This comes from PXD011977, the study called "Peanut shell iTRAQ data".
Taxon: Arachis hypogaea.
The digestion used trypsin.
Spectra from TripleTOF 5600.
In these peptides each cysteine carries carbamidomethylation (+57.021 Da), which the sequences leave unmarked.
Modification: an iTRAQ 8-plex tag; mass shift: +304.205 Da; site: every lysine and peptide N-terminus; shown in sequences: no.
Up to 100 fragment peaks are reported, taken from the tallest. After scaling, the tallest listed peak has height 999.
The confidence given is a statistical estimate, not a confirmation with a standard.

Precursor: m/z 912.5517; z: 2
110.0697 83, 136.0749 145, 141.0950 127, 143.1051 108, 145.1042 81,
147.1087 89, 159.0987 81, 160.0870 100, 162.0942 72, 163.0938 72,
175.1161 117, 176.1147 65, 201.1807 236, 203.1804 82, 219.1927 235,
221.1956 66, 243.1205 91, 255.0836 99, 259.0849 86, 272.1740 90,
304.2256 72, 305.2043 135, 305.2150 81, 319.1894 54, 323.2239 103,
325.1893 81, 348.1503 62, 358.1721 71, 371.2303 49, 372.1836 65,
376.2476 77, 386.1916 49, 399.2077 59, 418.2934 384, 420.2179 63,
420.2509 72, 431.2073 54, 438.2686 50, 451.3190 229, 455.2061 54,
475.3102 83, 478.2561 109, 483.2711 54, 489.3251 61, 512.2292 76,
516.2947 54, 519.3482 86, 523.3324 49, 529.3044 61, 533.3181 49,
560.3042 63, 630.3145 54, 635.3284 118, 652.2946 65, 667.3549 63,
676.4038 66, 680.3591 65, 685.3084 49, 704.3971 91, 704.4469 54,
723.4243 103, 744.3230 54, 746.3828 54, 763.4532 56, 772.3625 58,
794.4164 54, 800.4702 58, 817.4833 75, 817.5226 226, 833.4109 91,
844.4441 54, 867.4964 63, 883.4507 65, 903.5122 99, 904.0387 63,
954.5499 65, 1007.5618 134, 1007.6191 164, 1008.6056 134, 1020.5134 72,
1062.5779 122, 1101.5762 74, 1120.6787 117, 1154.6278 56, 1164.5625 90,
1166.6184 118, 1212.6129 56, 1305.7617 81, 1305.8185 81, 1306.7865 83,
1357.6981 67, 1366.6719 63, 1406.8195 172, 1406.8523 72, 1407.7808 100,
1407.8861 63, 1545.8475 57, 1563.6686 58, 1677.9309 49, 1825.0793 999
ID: LTGQIPVQIGQLPR
Reliability: good
Mass error: -2.6 ppm
Bonds covered: 6 of 13
Protein match: Protein kinase domain-containing protein (Ahy_B04g073585, A0A444ZQR4)
Neutral mass: 1823.089 Da
Fragment matches: 175.1161: y1, 272.1740: y2, 305.2150: cleaved tag, 418.2934: b1, 519.3482: b2, 800.4702: b5-NH3, 817.5226: b5, 904.0387: p-NH3++, 1007.6191: y9, 1120.6787: y10, 1305.7617: y12, 1406.8195: y13